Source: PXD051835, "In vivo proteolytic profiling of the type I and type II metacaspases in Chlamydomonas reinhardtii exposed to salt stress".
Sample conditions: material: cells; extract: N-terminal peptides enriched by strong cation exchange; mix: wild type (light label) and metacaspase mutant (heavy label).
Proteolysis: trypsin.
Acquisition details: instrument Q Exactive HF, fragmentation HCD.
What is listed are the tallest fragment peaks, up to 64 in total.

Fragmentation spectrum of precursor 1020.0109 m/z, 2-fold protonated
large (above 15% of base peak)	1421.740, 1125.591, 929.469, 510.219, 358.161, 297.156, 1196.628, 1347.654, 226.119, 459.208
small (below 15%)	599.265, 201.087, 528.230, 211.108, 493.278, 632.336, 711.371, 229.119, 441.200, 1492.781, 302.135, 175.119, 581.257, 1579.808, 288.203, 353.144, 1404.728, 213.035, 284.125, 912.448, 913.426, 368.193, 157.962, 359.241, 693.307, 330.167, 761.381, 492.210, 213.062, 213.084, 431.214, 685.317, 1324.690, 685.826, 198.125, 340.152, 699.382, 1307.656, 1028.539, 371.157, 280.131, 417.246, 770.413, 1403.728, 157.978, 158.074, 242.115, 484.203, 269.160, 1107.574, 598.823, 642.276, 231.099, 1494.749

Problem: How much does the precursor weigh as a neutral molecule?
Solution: A neutral mass of 2038.007 Da follows from (m/z − 1.00728) × 2.

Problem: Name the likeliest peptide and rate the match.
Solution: ASAETSAPQAPVPAESQELR
Posterior probability: 99%

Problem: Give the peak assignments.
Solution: 175.119: y1; 288.203: y2; 417.246: y3; 632.336: y5; 761.381: y6; 929.469: y8; 1028.539: y9; 1125.591: y10; 1196.628: y11; 598.823: y11 2+; 1324.690: y12; 1421.740: y13; 711.371: y13 2+; 1492.781: y14; 1579.808: y15; 912.448: y8-NH3; 1107.574: y10-H2O; 1307.656: y12-NH3; 1403.728: y13-H2O; 198.125: internal-PQ-CO; 201.087: internal-AE; 226.119: internal-PQ; 231.099: internal-ET; 284.125: internal-AET-H2O; 297.156: internal-APQ; 302.135: internal-AET; 368.193: internal-APQA; 493.278: internal-PQAPV; 642.276: internal-PAESQE

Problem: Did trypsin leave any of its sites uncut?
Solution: No missed cleavages.

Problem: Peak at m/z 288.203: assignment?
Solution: m/z 288.203 represents y2, namely the last 2 residues (LR), charge 1+.